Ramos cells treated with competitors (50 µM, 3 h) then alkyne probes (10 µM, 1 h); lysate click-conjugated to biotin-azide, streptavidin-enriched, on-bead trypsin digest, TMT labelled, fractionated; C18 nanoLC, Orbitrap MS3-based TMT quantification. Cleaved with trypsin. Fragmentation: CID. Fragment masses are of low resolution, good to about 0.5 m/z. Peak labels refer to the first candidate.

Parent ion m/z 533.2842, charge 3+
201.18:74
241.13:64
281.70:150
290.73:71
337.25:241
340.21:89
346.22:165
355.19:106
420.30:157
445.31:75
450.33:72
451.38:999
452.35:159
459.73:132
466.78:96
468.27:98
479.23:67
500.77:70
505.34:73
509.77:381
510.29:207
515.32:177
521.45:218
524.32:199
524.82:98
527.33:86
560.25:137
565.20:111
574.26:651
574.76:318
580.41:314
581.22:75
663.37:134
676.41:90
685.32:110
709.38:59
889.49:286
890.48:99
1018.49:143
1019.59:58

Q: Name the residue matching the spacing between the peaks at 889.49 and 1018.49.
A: Subtraction gives 129.00, which matches the residue mass of glutamate (E) (129.04).

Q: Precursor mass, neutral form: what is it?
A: With 1.00728 as the proton mass, (m/z − 1.00728) × 3 = 1596.831 Da.

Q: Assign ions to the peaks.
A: y1+ at 451.38 | y2+ at 580.41 | y2++ at 290.73 | y3+ at 709.38 | y3++ at 355.19 | y5++ at 468.27 | y7++ at 560.25 | y9++ at 685.32 | b4+ at 479.23 | b6+ at 663.37 | b8+ at 889.49 | b8++ at 445.31 | b9+ at 1018.49 | b9++ at 509.77 | b10++ at 574.26 | y9-H2O++ at 676.41 | b9-H2O++ at 500.77 | a2+ at 201.18 | precursor-H2O+++ at 527.33 | y1+ isotope at 452.35 | y2+ isotope at 581.22 | b8+ isotope at 890.48 | b9+ isotope at 1019.59

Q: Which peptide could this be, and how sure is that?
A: DLLHPSPEEEK[TMTpro]
Conf.: 99%